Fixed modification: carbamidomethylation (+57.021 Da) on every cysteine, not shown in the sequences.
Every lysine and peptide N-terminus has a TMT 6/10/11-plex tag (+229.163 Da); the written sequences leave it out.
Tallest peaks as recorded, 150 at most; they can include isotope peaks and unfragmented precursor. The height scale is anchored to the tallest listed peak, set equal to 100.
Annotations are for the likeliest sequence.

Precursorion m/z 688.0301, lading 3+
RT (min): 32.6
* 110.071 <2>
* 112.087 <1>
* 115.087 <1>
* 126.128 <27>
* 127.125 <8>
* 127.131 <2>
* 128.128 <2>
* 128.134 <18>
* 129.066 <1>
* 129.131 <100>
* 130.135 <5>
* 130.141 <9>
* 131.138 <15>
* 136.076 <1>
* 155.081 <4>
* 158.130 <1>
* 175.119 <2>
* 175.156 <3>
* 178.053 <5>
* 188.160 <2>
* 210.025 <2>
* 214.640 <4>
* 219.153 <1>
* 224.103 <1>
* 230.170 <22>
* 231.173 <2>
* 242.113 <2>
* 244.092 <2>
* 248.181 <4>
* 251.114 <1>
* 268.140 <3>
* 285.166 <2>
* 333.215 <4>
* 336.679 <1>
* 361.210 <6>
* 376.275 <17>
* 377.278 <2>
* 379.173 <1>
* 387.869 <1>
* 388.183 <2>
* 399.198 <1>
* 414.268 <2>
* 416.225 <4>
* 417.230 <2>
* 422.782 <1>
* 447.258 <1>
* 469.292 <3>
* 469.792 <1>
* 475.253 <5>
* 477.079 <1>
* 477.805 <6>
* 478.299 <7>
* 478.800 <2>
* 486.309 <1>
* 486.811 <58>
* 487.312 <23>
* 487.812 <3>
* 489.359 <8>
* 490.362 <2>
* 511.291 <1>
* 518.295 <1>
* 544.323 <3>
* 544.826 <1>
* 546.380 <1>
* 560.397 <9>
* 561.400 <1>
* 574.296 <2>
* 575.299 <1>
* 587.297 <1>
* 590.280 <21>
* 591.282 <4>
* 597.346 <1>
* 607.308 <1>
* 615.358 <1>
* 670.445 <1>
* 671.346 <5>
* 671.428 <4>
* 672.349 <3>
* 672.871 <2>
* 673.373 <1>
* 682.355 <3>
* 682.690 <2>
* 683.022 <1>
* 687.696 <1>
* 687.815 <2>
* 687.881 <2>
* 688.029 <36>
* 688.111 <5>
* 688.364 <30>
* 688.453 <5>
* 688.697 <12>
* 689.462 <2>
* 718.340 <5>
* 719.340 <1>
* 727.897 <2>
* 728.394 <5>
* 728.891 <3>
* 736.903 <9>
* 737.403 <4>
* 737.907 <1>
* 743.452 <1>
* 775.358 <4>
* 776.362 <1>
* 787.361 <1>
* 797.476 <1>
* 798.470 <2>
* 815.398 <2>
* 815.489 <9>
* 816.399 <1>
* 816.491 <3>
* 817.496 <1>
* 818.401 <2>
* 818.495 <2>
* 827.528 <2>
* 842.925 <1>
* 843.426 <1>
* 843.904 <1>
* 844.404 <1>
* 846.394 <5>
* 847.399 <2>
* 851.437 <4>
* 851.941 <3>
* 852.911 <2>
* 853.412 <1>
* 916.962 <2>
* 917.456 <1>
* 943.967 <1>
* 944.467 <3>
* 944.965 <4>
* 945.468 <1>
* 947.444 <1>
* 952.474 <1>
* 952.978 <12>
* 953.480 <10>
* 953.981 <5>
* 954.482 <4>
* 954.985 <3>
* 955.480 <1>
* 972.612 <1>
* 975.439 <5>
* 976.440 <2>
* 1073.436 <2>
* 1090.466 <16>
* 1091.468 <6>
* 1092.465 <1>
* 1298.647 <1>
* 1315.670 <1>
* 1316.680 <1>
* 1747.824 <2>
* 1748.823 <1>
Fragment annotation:
112.087: imm(R-NH3)
126.128: tag reporter
127.125: tag reporter
127.131: tag reporter
128.128: tag reporter
128.134: tag reporter
129.066: int(GA)
129.131: tag reporter
130.135: tag reporter
130.141: tag reporter
131.138: tag reporter
230.170: whole tag
231.173: whole tag+i
244.092: int(DQ)
285.166: int(QR)
333.215: a1
361.210: b1
376.275: y1
377.278: y1+i
414.268: y5-NH3^2
422.782: y5^2
447.258: a2
475.253: b2
478.299: y6-NH3^2
478.800: y6-NH3^2+i
486.811: y6^2
487.312: y6^2+i
487.812: y6^2+2i
489.359: y2
490.362: y2+i
544.323: y7^2
544.826: y7^2+i
560.397: y3
561.400: y3+i
590.280: b3
591.282: b3+i
670.445: y4-H2O
671.428: y4-NH3
672.871: y10^2
673.373: y10^2+i
682.355: p-NH3^3
682.690: p-NH3^3+i
683.022: p-NH3^3+2i
688.029: p^3
688.364: p^3+i
688.697: p^3+2i
718.340: b4
719.340: b4+i
727.897: y11-H2O^2
728.394: y11-NH3^2
728.891: y11-NH3^2+i
736.903: y11^2
737.403: y11^2+i
737.907: y11^2+2i
775.358: b5
776.362: b5+i
787.361: b12^2
818.401: a6
827.528: y5-NH3
842.925: y13-NH3^2
843.426: y13-NH3^2+i
843.904: b13^2
844.404: b13^2+i
846.394: b6
847.399: b6+i
851.437: y13^2
851.941: y13^2+i
947.444: a7
972.612: y6
975.439: b7
976.440: b7+i
1073.436: b8-NH3
1090.466: b8
1091.468: b8+i
1092.465: b8+2i
Sequences that fit:
1. MNDQGAEDQRQALK | 99%
Chemical formula: C79[13C]8H146N24[15N]2O29S; Precursor error: +0.3 ppm; Matched intensity: 76%; Measured neutral mass: 2061.068 Da

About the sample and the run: Protease: trypsin.